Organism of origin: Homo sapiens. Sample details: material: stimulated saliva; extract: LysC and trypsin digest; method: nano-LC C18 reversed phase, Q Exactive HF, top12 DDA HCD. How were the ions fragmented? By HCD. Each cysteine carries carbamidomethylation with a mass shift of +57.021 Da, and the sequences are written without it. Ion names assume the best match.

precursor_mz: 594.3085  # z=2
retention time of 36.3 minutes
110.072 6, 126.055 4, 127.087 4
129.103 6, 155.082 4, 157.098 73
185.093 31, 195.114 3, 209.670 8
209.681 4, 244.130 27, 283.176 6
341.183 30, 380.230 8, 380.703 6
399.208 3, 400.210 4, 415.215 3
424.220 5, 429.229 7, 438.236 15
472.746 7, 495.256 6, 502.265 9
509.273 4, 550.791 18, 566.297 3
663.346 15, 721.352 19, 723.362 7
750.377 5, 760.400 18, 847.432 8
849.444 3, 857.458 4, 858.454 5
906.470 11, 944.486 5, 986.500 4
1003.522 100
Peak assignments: 244.13 y2 +PQ, 341.18 y3 +P, 438.24 y4 +P, 495.26 y5 +G, 721.35 y7 +PQ[+0.9840], 849.44 y8 +K, 906.47 y9 +G, 1003.52 y10 +P, 502.27 y10^2+, 550.79 y11^2+ +P, 185.09 b2 +SP, 750.38 b8, 847.43 b9 +P, 424.22 b9^2+, 944.49 b10 +P, 472.75 b10^2+, 986.50 y10-NH3, 415.22 b9-H2O^2+, 157.10 a2, 127.09 internal PG-CO, 155.08 internal PG, 195.11 internal PP, 283.18 internal PGK, 380.23 internal PPGK, 509.27 internal PGKPQ[+0.9840], 566.30 internal PGKPQ[+0.9840]G
Top candidate: SPPGKPQ[+0.9840]GPPPQ
Confidence in the match: 99%
Competing matches: none found
Modifications: deamidation on Q7
Elemental formula: C53H82N14O17
Precursor mass error: +3.5 ppm
Intensity explained: 81%
Stretches of unproven order: P6-Q7, P11-Q12